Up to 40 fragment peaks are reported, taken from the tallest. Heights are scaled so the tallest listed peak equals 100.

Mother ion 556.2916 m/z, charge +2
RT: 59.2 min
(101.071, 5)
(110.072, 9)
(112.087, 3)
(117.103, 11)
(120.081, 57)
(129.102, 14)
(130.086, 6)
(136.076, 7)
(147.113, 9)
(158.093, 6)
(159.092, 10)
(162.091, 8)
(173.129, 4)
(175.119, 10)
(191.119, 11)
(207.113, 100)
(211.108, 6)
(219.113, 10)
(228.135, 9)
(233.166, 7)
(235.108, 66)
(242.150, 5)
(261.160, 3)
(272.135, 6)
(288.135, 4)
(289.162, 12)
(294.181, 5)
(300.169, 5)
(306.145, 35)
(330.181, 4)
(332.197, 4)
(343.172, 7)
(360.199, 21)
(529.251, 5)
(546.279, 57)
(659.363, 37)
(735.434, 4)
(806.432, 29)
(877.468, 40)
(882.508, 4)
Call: SFAFLWAGGR
Estimated probability: 99%
PTMs: none
Molecular formula: C54H74N14O12
Theoretical neutral mass: 1110.5611 Da
Precursor mass error: +6.8 ppm
Cleavages seen: 7 of 9
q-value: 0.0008
Protein: Heterogeneous nuclear ribonucleoprotein U (HNRNPU, Q00839)
Location: 315-324
Species: Homo sapiens
Peptide ends: one end was not made by the enzyme
Fragment ions:
y1+ 175.12
y3+ 289.16
y4+ 360.20
y5+ 546.28
y6+ 659.36
y6++ 330.18
y7+ 806.43
y8+ 877.47
b2+ 235.11
b3+ 306.15
y1-NH3+ 158.09
y3-NH3+ 272.14
y4-NH3+ 343.17
y5-NH3+ 529.25
b3-H2O+ 288.14
a2+ 207.11
internal FA-CO 191.12
internal FA 219.11
internal FL-CO 233.17
internal FL 261.16
internal LW 300.17
internal AFL 332.20
immonium R-NH3 112.09
immonium F 120.08
immonium W 159.09

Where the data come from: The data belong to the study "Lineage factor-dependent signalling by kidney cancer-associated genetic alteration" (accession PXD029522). In terms of species, the sample is from Homo sapiens. The sample: material: cells; health: clear cell renal cell carcinoma; treatment: anti-HIF2A pull-down. Enzyme used for proteolysis: trypsin. Peptides were fragmented with HCD and the spectra were recorded on Q Exactive.